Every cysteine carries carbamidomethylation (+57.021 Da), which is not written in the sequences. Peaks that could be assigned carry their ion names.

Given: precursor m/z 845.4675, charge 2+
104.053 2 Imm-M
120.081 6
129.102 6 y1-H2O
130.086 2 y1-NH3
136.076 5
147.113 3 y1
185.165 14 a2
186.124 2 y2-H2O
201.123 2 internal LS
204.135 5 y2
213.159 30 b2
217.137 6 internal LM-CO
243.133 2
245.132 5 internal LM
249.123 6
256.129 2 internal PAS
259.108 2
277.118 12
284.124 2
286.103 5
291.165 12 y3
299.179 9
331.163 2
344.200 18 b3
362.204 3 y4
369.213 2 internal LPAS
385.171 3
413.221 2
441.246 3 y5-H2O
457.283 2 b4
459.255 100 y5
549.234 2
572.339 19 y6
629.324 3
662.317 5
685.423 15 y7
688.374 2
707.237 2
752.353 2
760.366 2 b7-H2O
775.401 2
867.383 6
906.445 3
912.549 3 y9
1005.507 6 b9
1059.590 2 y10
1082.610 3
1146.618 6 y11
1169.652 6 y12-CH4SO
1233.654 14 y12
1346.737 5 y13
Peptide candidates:
#1 VLMLSSM(ox)NILLPASGK [0.99]
Modified residues: oxidation on M7
Elemental formula: C74H132N18O22S2
Monoisotopic mass: 1688.9205 Da
Precursor error: -0.0 ppm
Explained intensity: 78%
Protein match: DNA-directed RNA polymerase subunit beta' (rpoC, B9L7J7)
Neutral mass: 1688.920 Da
Order not shown by the fragments: V1-L2, N8-I9

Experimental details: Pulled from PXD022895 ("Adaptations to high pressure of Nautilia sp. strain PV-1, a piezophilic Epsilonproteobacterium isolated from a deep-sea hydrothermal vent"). Organism: Nautilia sp. PV-1. Sample details: strain: PV-1; material: cells; genome: NZ_CP026530. Digestion: trypsin. Data were collected on Q Exactive HF.